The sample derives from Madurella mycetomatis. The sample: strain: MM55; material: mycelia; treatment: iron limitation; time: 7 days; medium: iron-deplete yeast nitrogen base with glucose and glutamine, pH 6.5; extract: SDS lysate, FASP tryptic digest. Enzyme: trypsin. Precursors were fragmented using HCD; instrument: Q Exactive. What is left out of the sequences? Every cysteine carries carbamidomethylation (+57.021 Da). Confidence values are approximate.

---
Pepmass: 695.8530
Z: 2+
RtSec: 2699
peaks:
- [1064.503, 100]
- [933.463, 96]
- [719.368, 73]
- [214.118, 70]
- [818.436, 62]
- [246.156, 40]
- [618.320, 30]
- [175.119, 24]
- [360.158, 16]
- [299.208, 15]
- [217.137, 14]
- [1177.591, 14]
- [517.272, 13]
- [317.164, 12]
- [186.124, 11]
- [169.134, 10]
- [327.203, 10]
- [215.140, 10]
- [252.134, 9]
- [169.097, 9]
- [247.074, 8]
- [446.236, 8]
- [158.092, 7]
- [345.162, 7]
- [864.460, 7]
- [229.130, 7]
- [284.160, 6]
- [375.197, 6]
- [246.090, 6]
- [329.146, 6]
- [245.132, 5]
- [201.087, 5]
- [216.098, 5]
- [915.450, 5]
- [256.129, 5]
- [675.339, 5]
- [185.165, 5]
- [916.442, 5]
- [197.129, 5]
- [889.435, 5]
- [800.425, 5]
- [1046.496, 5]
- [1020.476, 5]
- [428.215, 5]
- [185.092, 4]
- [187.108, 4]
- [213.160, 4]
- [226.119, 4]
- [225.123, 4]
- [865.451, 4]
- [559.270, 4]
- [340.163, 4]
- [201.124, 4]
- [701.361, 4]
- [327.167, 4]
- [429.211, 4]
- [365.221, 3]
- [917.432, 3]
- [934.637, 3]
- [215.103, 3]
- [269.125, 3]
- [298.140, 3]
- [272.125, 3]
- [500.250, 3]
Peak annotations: 175.119 (y1 +R), 246.156 (y2 +A), 375.197 (y3 +E), 446.236 (y4 +A), 517.272 (y5 +A), 618.320 (y6 +T), 719.368 (y7 +T), 818.436 (y8 +V), 933.463 (y9 +D), 1064.503 (y10 +M), 1177.591 (y11 +I), 214.118 (b3 +GGV), 327.203 (b4 +I), 158.092 (y1-NH3), 229.130 (y2-NH3), 429.211 (y4-NH3), 500.250 (y5-NH3), 701.361 (y7-H2O), 800.425 (y8-H2O), 915.450 (y9-H2O), 916.442 (y9-NH3), 1046.496 (y10-H2O), 186.124 (a3), 299.208 (a4), 185.165 (internal VI-CO), 187.108 (internal DV-CO), 201.087 (internal AE), 201.124 (internal VT), 213.160 (internal VI), 215.103 (internal DV), 217.137 (internal IM-CO), 245.132 (internal IM), 247.074 (internal MD), 272.125 (internal AAE), 360.158 (internal IMD)
Candidates:
  GGVIMDVTTAAEAR [99%]
Formula: C57H99N17O21S
Precursor error: -0.6 ppm
Share of listed intensity explained: 81%
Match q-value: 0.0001
Organism: Madurella mycetomatis